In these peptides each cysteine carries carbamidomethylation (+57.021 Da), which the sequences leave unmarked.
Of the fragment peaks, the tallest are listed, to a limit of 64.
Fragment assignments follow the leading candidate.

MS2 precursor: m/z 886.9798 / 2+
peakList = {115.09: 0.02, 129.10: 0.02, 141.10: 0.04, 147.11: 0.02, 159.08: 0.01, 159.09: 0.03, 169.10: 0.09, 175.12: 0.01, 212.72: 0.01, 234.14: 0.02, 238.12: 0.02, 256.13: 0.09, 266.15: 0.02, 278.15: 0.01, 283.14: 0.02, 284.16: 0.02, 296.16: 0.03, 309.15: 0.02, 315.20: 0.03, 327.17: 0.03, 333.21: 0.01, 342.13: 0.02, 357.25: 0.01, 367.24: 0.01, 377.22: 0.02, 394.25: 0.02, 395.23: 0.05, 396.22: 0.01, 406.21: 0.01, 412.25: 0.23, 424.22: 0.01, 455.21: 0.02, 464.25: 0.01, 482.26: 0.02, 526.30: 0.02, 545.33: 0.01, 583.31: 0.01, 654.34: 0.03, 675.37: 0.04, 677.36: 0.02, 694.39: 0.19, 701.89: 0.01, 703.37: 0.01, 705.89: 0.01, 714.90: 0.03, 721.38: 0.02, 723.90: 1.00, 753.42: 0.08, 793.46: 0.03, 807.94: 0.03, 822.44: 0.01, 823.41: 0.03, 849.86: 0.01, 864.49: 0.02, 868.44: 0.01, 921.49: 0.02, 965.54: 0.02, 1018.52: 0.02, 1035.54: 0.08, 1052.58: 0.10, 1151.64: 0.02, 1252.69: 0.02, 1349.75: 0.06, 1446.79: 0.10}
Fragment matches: 129.10 -> y1-H2O+, 141.10 -> AP-CO internal, 147.11 -> y1+, 159.08 -> b2+, 169.10 -> AP internal, 238.12 -> b3-H2O+, 256.13 -> b3+, 266.15 -> PAP internal, 278.15 -> PPT-H2O internal, 283.14 -> PAN internal, 296.16 -> PPT internal, 309.15 -> b4-H2O+, 315.20 -> y3+, 327.17 -> b4+, 394.25 -> y4-H2O+, 395.23 -> y4-NH3+, 396.22 -> a5+, 406.21 -> b5-H2O+, 412.25 -> y4+, 424.22 -> b5+, 464.25 -> PAPPT internal, 482.26 -> PPTVS internal, 526.30 -> y5+, 583.31 -> PPTVST internal, 675.37 -> y14++, 677.36 -> y7-NH3+, 694.39 -> y7+, 703.37 -> b8-H2O+, 714.90 -> y15-H2O++, 721.38 -> b8+, 723.90 -> y15++, 793.46 -> y8+, 807.94 -> y17++, 864.49 -> y9+, 965.54 -> y10+, 1035.54 -> y11-NH3+, 1052.58 -> y11+, 1151.64 -> y12+, 1252.69 -> y13+, 1349.75 -> y14+, 1446.79 -> y15+
What it could be:
- SAPAPPTVSTAVPANPPAK 99%
Modified residues: none | Chemical formula: C79H129N21O25 | Calculated mass: 1771.9468 Da | Error: -1.0 ppm | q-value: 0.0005 | Protein: Distal membrane-arm assembly complex protein 1 (Dmac1, Q9CQ00) | Position in protein: 12-30 | Measured neutral mass: 1771.945 Da | Cleavage: one end was not made by the enzyme | Order taken from the database: S1-A2, P13-A14, P17-A18

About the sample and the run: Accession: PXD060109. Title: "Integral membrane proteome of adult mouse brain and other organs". Origin (species): Mus musculus. Sample conditions: genotype: wild type; material: heart; extract: integral membrane fraction (carbonate-extracted); time: adult. The protease here was trypsin.